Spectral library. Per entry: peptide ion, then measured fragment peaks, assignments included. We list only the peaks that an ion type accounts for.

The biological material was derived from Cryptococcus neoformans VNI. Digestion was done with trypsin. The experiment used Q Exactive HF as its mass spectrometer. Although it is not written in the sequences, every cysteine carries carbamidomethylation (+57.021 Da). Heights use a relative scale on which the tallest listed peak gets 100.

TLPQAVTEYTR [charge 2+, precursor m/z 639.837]
(70.066 | 21.96)(immonium P) (72.081 | 14.33)(immonium V)
(74.061 | 2.68)(a1) (86.097 | 17.04)(immonium L/I)
(101.071 | 2.64)(immonium Q) (102.055 | 3.22)(immonium E)
(136.075 | 3.60)(immonium Y) (175.119 | 4.15)(y1)
(187.144 | 41.67)(a2) (198.123 | 4.27)(int. PQ-CO)
(215.139 | 19.10)(b2) (226.118 | 27.54)(int. PQ)
(297.155 | 10.33)(int. PQA) (396.224 | 5.21)(int. PQAV)
(439.228 | 2.54)(y3) (523.766 | 1.86)(y9-H2O 2+)
(524.260 | 5.14)(y9-NH3 2+) (532.771 | 100.00)(y9 2+)
(568.272 | 2.28)(y4) (669.320 | 8.16)(y5)
(768.385 | 4.86)(y6) (839.424 | 6.99)(y7)
Est. probability: 99%